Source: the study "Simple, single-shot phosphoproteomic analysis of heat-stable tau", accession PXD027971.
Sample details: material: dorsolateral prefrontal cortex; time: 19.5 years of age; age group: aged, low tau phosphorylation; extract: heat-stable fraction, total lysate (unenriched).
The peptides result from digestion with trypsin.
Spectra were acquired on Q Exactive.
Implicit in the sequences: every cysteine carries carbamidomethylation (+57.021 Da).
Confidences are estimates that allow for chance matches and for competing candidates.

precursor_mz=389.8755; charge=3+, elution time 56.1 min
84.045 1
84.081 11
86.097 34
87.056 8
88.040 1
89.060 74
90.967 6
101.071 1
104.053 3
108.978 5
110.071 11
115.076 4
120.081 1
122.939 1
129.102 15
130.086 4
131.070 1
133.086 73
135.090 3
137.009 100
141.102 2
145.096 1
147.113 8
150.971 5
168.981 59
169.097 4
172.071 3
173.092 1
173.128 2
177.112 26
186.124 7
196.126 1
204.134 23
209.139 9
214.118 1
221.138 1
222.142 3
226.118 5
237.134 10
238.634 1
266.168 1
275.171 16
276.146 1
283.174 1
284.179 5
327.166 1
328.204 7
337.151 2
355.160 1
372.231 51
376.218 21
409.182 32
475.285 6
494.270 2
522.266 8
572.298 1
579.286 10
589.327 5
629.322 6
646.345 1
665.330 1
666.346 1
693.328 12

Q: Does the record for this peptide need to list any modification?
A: None to report.

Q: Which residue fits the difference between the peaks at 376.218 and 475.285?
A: gap=99.067; residue=valine (V); residue mass=99.068

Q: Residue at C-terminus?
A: Lysine [K].

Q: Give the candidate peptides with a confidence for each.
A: HVGDLGNVTAGK
How sure: 0.99
Not ruled out: none

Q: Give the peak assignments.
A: imm. K-NH3 = 84.081, imm. L/I = 86.097, imm. N = 87.056, imm. D = 88.040, imm. H = 110.071, y1-H2O = 129.102, y1-NH3 = 130.086, y1 = 147.113, y2-H2O = 186.124, y2 = 204.134, a2 = 209.139, b2 = 237.134, y3 = 275.171, b3-H2O = 276.146, y4 = 376.218, b4 = 409.182, y5 = 475.285, a5 = 494.270, b5 = 522.266, y6-NH3 = 572.298, b6 = 579.286, y6 = 589.327, y7-NH3 = 629.322, y7 = 646.345, a7 = 665.330, b7 = 693.328

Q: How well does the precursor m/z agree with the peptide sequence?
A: Theoretical m/z = 389.8754, thus error = +0.2 ppm.